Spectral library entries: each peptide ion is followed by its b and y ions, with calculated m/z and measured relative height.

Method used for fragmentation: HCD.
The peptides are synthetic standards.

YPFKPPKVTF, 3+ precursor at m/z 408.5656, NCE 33
166.086:322 [y1],261.123:49 [b2]
267.134:192 [y2],344.705:93 [y6^2+]
366.202:10 [y3],408.192:17 [b3]
408.753:35 [y7^2+],479.281:8 [b8^2+]
482.287:12 [y8^2+],494.297:43 [y4]
530.813:67 [y9^2+],536.287:18 [b4]
591.350:177 [y5],688.403:1000 [y6]
816.498:116 [y7],963.566:37 [y8]

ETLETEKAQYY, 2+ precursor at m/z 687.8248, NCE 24
182.081:554 [y1],231.098:272 [b2]
344.182:131 [b3],345.145:1000 [y2]
473.224:232 [b4],515.756:141 [b9^2+]
572.780:122 [y9^2+],574.272:116 [b5]
597.288:304 [b10^2+],672.335:206 [y5]
703.314:53 [b6],801.378:251 [y6]
902.425:914 [y7],1030.505:851 [b9]
1031.468:770 [y8],1144.552:297 [y9]
1193.568:249 [b10]

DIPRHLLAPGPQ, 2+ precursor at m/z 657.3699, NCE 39
147.076:152 [y1],229.118:34 [b2]
244.129:1000 [y2],301.151:347 [y3]
326.171:4 [b3],366.711:96 [b6^2+]
398.203:561 [y4],423.253:62 [b7^2+]
458.772:56 [b8^2+],469.241:81 [y5]
482.272:91 [b4],535.809:14 [b10^2+]
619.331:123 [b5],732.415:107 [b6]
832.468:3 [y8],845.499:166 [b7]
916.536:251 [b8],988.569:6 [y9]
1013.589:3 [b9],1070.611:76 [b10]
1085.621:48 [y10]

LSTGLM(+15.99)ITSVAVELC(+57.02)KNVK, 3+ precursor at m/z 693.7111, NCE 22
147.113:68 [y1],201.123:360 [b2]
359.193:76 [b4],472.277:85 [b5]
530.795:49 [y9^2+],619.312:58 [b6]
623.845:46 [y11^2+],674.369:260 [y12^2+]
730.911:317 [y13^2+],761.434:32 [y6]
804.428:713 [y14^2+],860.970:203 [y15^2+]
889.481:717 [y16^2+],890.476:395 [y7]
917.476:36 [b17^2+],920.476:989 [b9]
940.005:1000 [y17^2+],967.010:43 [b18^2+]
983.521:572 [y18^2+],1060.582:47 [y9]

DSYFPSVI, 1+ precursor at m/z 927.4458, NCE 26
231.170:58 [y2],318.202:31 [y3]
366.130:180 [b3],415.255:1000 [y4]
513.198:91 [b4],562.324:138 [y5]
796.351:27 [b7]

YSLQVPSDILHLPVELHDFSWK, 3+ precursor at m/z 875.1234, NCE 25
251.103:66 [b2],364.187:32 [b3]
492.245:152 [b4],567.293:20 [y4]
591.314:215 [b5],754.388:37 [y12^2+]
819.378:22 [y6],867.472:43 [y14^2+]
968.502:31 [y16^2+],1017.028:1000 [y17^2+]
1066.562:248 [y18^2+],1130.592:100 [y19^2+]
1187.134:42 [y20^2+],1257.626:109 [y10]

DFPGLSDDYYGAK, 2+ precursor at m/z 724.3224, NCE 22
147.113:2 [y1],218.150:1 [y2]
263.103:25 [b2],275.171:5 [y3]
360.155:6 [b3],417.177:10 [b4]
438.235:3 [y4],530.261:23 [b5]
593.275:1000 [y11^2+],601.298:4 [y5]
617.293:4 [b6],666.809:10 [y12^2+]
716.325:7 [y6],831.352:15 [y7]
918.384:67 [y8],1010.410:1 [b9]
1031.468:11 [y9],1088.490:26 [y10]
1173.474:1 [b10],1185.542:54 [y11]

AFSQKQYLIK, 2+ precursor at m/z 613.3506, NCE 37
147.113:1000 [y1],219.113:592 [b2]
260.197:448 [y2],306.145:116 [b3]
373.281:114 [y3],504.298:156 [y8^2+]
536.344:250 [y4],562.298:43 [b5]
577.832:106 [y9^2+],664.403:251 [y5]
690.357:190 [b6],792.498:402 [y6]
853.420:308 [b7],920.556:37 [y7]
966.504:169 [b8],1007.588:271 [y8]